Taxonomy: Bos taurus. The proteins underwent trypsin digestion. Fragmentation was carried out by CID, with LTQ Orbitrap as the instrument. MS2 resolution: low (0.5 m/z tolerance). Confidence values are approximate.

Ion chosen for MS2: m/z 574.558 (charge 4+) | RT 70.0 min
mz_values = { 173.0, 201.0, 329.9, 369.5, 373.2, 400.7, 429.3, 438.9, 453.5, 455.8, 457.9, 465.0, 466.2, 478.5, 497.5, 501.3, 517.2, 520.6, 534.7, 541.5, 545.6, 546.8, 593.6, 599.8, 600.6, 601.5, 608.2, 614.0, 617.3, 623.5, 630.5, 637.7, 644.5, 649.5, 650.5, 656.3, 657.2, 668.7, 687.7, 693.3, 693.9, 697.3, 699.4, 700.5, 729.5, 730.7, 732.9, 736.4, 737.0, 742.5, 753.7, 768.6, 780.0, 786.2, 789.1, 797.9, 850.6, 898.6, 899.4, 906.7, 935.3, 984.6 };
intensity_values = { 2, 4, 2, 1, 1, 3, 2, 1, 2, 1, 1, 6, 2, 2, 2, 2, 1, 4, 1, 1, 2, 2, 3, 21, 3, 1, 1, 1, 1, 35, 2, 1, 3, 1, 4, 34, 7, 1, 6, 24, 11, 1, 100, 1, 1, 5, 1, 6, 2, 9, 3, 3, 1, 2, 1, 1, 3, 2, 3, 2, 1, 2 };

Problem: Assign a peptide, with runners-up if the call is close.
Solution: AEEVAPKEELAAEAKVEKPEK, high

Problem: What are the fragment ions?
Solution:
b2+ 201.0
b3+ 329.9
y11+++ 400.7
y8++ 465.0
y17+++ 623.5
y18+++ 656.3
y19-H2O+++ 693.3
y19+++ 699.4
y20+++ 742.5
y16++ 898.6

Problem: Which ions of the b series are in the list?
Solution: b2 and b3.

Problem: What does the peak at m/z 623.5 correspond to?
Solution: What appears at m/z 623.5 is y17+++, namely the last 17 residues (APKEELAAEAKVEKPEK), charge 3+.